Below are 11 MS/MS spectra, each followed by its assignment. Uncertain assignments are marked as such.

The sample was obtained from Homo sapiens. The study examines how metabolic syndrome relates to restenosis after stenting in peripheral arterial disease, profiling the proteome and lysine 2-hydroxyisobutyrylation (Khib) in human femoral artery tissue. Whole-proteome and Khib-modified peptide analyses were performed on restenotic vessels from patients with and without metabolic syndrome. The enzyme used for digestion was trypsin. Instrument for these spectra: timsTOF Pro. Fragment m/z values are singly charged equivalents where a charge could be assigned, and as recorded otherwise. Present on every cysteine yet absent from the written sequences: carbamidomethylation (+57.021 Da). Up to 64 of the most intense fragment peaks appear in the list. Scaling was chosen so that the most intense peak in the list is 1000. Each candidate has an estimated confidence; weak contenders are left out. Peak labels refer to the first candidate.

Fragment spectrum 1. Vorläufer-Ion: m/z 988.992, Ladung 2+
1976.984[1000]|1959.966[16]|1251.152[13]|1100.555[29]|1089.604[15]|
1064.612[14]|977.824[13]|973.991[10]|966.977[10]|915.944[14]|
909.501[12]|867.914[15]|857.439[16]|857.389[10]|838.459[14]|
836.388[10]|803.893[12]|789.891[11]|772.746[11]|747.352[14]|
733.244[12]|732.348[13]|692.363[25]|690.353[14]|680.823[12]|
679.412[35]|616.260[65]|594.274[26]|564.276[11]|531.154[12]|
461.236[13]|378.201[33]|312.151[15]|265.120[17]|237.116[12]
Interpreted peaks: no ion series assigned
Matches: no confident match

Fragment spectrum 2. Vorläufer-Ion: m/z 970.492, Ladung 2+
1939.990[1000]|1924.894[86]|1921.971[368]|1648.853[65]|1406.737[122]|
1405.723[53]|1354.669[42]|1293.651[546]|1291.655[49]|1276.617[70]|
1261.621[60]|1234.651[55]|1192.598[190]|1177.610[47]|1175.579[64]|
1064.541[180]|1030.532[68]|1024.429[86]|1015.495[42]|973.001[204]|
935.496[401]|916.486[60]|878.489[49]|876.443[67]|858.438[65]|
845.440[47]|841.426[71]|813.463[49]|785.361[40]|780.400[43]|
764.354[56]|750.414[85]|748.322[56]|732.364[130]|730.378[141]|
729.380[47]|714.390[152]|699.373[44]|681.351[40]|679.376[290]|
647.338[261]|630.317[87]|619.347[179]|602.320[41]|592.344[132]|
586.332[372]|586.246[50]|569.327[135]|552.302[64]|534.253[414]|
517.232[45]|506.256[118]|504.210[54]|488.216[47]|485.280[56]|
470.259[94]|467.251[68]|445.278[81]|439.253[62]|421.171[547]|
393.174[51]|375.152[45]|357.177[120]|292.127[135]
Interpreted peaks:
445.278: y4
592.344: y5
679.376: y6
750.414: y7
878.489: y8
935.496: y9
1064.541: y10
1192.598: y11
1293.651: y12
1406.737: y13
1648.853: y15
292.127: b2
421.171: b3
534.253: b4
647.338: b5
876.443: b7
1261.621: b11
1175.579: y11-NH3
1276.617: y12-NH3
517.232: b4-NH3
630.317: b5-NH3
730.378: b6-H2O
858.438: b7-H2O
393.174: a3
619.347: a5
Matches: {"YQELLTQEGQASFQGLK": 0.99}

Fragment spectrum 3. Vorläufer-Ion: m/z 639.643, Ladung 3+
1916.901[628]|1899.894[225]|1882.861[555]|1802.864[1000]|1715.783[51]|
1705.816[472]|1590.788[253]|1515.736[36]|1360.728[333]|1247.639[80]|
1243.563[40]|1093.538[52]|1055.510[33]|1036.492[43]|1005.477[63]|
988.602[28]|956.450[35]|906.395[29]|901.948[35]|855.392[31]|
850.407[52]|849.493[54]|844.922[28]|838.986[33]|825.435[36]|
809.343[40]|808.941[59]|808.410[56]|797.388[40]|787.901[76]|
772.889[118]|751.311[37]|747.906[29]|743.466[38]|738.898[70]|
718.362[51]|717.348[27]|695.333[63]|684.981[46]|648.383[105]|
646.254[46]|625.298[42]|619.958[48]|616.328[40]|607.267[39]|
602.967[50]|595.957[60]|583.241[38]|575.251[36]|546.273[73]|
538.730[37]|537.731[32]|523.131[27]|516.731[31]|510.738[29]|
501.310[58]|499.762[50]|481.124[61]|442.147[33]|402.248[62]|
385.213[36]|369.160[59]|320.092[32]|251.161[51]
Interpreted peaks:
402.248: y3
501.310: y4
251.161: y4^2+
648.383: y5
808.410: y6
546.273: y8^2+
1247.639: y9
1360.728: y10
1590.788: y12
1705.816: y13
1802.864: y14
901.948: y14^2+
385.213: y3-NH3
809.343: b7-NH3
906.395: b8-NH3
1916.901: p
Matches: {"NPDN[+0.9840]DIRPWCFVLNR": 0.95}

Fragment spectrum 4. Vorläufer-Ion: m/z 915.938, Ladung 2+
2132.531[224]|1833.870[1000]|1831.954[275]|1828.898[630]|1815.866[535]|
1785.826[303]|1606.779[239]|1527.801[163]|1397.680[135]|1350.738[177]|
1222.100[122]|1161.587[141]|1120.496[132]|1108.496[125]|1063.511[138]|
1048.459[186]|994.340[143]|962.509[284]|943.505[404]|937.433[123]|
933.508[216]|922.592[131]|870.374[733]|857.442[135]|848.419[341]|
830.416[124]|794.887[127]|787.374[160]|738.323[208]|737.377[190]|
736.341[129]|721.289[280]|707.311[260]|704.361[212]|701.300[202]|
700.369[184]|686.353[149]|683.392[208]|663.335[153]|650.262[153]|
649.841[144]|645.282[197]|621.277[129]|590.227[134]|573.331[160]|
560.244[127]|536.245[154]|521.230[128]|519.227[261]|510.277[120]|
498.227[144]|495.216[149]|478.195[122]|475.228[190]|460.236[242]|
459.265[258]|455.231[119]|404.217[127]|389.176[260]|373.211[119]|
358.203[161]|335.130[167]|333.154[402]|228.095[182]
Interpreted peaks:
389.176: y4
536.245: y5
707.311: y7
870.374: y8
459.265: b4
704.361: b7
848.419: b9
686.353: b7-H2O
830.416: b9-H2O
333.154: int FGQ
Matches: {"IIMTSSASGIYGNFGQAN": 0.90}

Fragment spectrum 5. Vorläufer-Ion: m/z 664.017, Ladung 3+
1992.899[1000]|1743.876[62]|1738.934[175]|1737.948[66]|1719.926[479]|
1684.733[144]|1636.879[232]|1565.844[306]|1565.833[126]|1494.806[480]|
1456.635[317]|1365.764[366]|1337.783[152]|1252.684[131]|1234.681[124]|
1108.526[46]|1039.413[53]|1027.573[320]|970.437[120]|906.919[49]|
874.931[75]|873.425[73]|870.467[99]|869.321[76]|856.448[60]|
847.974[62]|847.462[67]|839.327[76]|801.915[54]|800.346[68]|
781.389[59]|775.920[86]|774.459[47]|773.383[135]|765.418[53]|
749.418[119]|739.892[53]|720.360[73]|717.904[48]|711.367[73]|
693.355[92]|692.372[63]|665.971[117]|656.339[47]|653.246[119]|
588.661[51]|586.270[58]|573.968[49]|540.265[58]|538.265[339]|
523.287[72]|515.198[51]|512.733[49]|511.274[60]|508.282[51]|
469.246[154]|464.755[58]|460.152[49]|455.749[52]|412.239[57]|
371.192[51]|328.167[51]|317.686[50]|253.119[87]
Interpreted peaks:
253.119: y2
464.755: b8^2+
1027.573: b9
1252.684: b11
1365.764: b12
1494.806: b13
1565.844: b14
1636.879: b15
1737.948: b16
720.360: y7-H2O
371.192: b6-NH3^2+
455.749: b8-H2O^2+
1234.681: b11-H2O
1719.926: b16-H2O
Matches: {"ELLQHHGLVPQIEAATAY": 0.65, "something else": 0.35}

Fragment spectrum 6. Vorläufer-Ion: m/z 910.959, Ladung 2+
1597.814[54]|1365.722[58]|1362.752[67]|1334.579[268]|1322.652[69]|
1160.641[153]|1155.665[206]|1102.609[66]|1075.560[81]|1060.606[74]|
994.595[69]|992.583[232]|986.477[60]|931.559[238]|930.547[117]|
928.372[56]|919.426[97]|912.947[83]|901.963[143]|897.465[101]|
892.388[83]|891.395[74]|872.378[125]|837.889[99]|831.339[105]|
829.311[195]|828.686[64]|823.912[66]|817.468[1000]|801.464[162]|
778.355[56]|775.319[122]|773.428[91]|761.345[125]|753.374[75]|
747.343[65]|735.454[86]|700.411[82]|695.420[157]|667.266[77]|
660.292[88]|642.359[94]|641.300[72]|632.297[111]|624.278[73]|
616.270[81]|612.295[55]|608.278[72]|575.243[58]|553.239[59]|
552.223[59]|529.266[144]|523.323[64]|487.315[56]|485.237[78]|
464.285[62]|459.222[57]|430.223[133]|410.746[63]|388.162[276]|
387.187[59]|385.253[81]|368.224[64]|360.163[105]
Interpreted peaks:
487.315: y4
695.420: y6
992.583: y9
1155.665: y10
388.162: b3
829.311: b6
1334.579: b11
837.889: b14^2+
360.163: a3
901.963: p-H2O^2+
Matches: {"SHYYDYPSIAHLVQK": 0.50, "something else": 0.50}

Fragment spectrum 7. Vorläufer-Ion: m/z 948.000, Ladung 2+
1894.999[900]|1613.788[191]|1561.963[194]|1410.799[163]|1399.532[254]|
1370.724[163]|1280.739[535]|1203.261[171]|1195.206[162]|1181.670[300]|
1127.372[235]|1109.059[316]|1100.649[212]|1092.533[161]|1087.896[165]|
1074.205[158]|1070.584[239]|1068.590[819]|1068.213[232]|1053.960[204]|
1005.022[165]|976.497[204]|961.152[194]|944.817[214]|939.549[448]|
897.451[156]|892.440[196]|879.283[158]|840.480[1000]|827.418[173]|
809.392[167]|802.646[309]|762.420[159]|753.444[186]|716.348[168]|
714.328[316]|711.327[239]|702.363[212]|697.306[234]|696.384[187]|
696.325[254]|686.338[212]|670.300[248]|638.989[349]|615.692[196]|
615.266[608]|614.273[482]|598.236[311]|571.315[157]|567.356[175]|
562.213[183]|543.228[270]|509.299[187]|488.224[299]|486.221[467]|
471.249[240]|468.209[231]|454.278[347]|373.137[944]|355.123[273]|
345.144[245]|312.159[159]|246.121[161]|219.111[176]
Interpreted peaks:
454.278: y4
567.356: y5
753.444: y6
840.480: y7
939.549: y8
1068.590: y9
1181.670: y10
1280.739: y11
373.137: b3
486.221: b4
615.266: b5
714.328: b6
827.418: b7
696.384: y12-H2O^2+
355.123: b3-H2O
468.209: b4-H2O
598.236: b5-NH3
696.325: b6-H2O
697.306: b6-NH3
345.144: a3
686.338: a6
1894.999: p
471.249: int EVLE
Matches: {"EN[+0.9840]QLEVLEVSWLHGLK": 0.75, "ENQ[+0.9840]LEVLEVSWLHGLK": 0.25}
The doubt is over which residue is modified.

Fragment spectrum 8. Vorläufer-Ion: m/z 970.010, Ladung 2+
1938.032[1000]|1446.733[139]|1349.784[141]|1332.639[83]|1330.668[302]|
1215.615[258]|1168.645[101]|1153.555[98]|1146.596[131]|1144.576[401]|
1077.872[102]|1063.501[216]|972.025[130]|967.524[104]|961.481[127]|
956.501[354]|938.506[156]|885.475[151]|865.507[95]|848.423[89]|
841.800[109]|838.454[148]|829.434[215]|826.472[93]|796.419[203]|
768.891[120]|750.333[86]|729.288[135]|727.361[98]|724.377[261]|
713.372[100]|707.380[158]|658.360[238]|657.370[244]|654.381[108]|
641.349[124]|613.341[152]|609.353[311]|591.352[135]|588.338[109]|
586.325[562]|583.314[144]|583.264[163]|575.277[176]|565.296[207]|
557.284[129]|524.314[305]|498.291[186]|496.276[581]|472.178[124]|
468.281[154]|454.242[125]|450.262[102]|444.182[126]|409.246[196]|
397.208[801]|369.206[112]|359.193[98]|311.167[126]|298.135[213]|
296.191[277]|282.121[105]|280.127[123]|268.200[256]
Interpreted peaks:
586.325: y5
657.370: y6
885.475: y8
956.501: y9
1144.576: y11
1215.615: y12
1330.668: y13
298.135: b3
397.208: b4
496.276: b5
609.353: b6
724.377: b7
938.506: y9-H2O
713.372: y14-H2O^2+
280.127: b3-H2O
591.352: b6-H2O
961.481: p-NH3^2+
296.191: int PVV
Matches: {"[+26.0157]-SSPVVIDASTAIDAPSNLR": 0.90}

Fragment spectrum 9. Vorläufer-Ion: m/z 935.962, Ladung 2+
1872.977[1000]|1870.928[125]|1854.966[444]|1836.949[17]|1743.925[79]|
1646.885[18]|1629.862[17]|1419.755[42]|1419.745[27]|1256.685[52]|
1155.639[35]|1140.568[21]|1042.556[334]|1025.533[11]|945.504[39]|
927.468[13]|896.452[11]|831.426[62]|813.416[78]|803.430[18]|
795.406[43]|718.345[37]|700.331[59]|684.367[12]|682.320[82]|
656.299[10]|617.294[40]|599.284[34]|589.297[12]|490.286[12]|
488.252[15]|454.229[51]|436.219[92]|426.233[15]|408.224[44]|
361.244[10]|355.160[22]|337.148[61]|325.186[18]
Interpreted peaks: no ion series assigned
Matches: unknown

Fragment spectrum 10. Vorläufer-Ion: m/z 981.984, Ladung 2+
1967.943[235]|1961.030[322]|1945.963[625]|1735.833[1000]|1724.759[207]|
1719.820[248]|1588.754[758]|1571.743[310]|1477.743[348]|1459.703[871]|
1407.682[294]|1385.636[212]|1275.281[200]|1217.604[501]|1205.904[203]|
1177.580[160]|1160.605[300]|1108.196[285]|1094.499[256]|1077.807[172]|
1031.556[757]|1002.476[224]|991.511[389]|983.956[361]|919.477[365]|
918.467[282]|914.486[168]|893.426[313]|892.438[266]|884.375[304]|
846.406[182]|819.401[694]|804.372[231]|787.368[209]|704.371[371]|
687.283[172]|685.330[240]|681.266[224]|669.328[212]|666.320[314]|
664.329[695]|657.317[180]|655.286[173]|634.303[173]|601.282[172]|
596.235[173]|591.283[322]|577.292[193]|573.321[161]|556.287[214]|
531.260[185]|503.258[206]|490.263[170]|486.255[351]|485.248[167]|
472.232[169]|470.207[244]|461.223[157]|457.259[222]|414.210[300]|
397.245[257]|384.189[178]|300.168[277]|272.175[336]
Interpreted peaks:
490.263: y5
577.292: y6
664.329: y7
892.438: y9
991.511: y10
1177.580: y11
1407.682: y13
300.168: b2
414.210: b3
485.248: b4
556.287: b5
685.330: b6
272.175: a2
457.259: a4
Matches: {"WLNAAETWVDISSNTAGK": 0.99}

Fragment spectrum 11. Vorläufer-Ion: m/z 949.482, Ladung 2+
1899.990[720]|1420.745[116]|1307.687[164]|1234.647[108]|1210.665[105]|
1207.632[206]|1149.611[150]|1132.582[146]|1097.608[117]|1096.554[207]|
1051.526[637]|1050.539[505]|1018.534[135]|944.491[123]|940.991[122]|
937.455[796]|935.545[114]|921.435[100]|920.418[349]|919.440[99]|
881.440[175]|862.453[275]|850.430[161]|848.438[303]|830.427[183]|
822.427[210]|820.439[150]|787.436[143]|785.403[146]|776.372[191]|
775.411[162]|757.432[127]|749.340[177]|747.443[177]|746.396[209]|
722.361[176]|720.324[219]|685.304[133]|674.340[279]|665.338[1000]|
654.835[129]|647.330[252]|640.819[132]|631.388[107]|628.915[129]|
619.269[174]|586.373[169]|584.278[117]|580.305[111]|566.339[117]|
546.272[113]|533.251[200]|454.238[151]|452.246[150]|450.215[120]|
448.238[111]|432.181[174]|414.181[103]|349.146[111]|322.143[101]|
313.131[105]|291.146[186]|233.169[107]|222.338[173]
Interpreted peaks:
665.338: y7
937.455: y10
1050.539: y11
1149.611: y12
1307.687: y14
1420.745: y15
848.438: b8
1018.534: b10
776.372: y8-NH3
919.440: y10-H2O
920.418: y10-NH3
1132.582: y12-NH3
775.411: y16-H2O^2+
313.131: b3-H2O
674.340: b6-H2O
830.427: b8-H2O
820.439: a8
940.991: p-NH3^2+
Matches: {"GSWFLTGVLGSQPVGGQAH": 0.90}